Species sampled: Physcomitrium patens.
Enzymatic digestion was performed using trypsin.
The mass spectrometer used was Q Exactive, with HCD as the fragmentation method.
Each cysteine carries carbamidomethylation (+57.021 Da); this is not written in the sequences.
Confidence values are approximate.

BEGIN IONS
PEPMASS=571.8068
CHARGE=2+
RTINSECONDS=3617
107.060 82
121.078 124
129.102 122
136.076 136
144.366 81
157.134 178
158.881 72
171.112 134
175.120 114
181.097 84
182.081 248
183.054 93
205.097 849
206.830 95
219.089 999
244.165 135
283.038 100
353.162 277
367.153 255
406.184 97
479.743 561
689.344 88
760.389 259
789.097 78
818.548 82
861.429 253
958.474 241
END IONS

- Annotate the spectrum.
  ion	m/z
y2 +PK	244.165
y6	689.344
y8 +TA	861.429
y9 +P	958.474
y9^2	479.743
y1-H2O	129.102
a2	157.134

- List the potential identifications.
  ALPTATNETPK (confidence 99%)

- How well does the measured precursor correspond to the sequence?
  The theoretical value, m/z 571.8062, yields a relative error of +1.0 ppm.